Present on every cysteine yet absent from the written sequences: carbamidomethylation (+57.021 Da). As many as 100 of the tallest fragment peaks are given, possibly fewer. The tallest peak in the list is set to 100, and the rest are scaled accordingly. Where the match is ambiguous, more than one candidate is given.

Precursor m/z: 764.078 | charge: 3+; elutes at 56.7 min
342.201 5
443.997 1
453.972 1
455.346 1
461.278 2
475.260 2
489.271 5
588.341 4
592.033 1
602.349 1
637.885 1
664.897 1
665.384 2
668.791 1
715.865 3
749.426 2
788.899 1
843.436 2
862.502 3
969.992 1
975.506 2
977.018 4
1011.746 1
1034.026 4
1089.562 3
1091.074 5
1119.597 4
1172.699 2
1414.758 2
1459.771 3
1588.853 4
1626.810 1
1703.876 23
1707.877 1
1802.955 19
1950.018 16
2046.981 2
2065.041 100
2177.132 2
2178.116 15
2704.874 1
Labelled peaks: y5 602.35, y6 +F 749.43, y7 +I 862.50, y11++ 664.90, y18 2177.13, b3 +ILD 342.20, b4 +F 489.27, b5 +V 588.34, y14-NH3++ 843.44, a4 461.28
Rank 1: ILDFVDQMRPNVIFLENVK
ID confidence: 90%
Other possibilities: none
Mods: none | Chemical formula: C105H168N26O29S | From protein: Cytosine-specific methyltransferase (BKM63_04470, A0A1J7CPM3) | Protein positions: 96-114

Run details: Material from Flavobacterium johnsoniae was analysed. Protease for the digest: trypsin. The peptides were measured on timsTOF Pro.